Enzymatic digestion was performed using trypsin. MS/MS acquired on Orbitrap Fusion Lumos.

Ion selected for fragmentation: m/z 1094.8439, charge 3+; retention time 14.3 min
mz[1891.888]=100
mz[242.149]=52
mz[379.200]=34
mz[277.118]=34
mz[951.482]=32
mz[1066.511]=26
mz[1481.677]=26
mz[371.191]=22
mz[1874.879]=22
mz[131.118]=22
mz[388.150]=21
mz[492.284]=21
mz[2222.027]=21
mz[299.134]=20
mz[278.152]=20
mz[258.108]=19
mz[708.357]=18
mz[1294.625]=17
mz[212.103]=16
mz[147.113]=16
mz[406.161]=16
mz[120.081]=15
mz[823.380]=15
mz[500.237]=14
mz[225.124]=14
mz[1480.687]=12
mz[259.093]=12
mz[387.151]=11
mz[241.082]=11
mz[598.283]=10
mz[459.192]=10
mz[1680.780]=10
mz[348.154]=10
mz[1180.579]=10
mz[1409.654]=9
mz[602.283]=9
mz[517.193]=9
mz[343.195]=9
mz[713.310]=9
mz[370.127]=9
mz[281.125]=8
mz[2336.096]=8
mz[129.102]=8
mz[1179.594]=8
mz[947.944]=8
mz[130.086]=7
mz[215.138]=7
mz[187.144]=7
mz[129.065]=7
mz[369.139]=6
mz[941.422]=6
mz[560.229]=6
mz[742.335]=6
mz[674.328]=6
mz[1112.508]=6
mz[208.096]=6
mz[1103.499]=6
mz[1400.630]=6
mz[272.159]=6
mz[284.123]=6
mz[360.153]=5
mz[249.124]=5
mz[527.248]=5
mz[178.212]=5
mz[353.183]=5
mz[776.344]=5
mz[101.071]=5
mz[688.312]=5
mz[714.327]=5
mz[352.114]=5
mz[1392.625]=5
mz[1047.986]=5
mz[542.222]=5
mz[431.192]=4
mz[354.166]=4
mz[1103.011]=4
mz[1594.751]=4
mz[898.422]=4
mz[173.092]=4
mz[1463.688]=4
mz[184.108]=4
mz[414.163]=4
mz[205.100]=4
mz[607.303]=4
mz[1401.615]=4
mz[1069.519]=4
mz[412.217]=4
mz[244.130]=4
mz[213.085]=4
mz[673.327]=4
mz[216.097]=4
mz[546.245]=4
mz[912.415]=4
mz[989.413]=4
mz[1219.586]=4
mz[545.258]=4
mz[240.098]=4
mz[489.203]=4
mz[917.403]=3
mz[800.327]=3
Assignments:
101.071 immonium Q
120.081 immonium F
129.065 int GA
129.102 y1-H2O
130.086 y1-NH3
147.113 y1
173.092 int AT
184.108 int PN-CO
187.144 int TL-CO
212.103 int PN
213.085 int DP
215.138 int TL
216.097 int GAS
225.124 b2-NH3
240.098 int QE-H2O
241.082 int EE-H2O
242.149 b2
244.130 int DK
249.124 int EF-CO
258.108 int QE
259.093 int EE
272.159 int TLG
277.118 int EF
278.152 y2
281.125 int PNS-H2O
299.134 int PNS
343.195 a3
348.154 int FEA
353.183 b3-H2O
354.166 b3-NH3
369.139 int QEE-H2O
371.191 b3
379.200 y3
387.151 int QEE
388.150 int EEF-H2O
406.161 int EEF
412.217 int PNSL
414.163 int SDPN
492.284 y4
500.237 b4
598.283 int PNSLAD
607.303 y5
708.357 y6
776.344 b6
823.380 y7
951.482 y8
1066.511 y9
1103.011 y21-NH3++
1179.594 y10
1294.625 y11
1392.625 y12-NH3
1409.654 y12
1480.687 y13
1680.780 y15
1874.879 y17-NH3
1891.888 y17
2222.027 y21
Leading candidate: LQEEFEATLGASDPNSLADDIDKDTDITMK
Conf.: confident
Chemical formula: C138H220N34O56S; Calculated monoisotopic mass: 3281.5133 Da